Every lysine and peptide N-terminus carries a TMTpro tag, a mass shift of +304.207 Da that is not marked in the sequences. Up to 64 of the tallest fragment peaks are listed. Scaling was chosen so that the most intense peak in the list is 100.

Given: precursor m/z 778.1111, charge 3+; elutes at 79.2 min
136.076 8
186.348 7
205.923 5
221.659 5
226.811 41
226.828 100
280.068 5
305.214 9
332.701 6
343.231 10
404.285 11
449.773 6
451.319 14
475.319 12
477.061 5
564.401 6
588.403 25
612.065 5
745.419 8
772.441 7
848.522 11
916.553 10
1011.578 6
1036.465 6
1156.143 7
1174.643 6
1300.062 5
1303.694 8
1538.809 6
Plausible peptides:
- VAIPYYYELHSQLK (prob. 99%)
Modified residues: only the fixed ones
Error: -0.4 ppm
Intensity explained: 38%
Cleavages seen: 10 of 13
Residues the ladder does not order: P4-Y5, H10-Q12
Explained peaks:
136.076 8 imm Y
186.348 7 ?
205.923 5 ?
221.659 5 ?
226.811 41 ?
226.828 100 ?
280.068 5 ?
305.214 9 cleaved tag
332.701 6 ?
343.231 10 ?
404.285 11 b1
449.773 6 y5-H2O^2+
451.319 14 y1
475.319 12 b2
477.061 5 ?
564.401 6 y2
588.403 25 b3
612.065 5 ?
745.419 8 ?
772.441 7 parent-NH3^3+
848.522 11 b5
916.553 10 y5
1011.578 6 b6
1036.465 6 ?
1156.143 7 ?
1174.643 6 b7
1300.062 5 ?
1303.694 8 b8
1538.809 6 ?

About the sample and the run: Enzyme: trypsin. These spectra were measured on Orbitrap Fusion Lumos.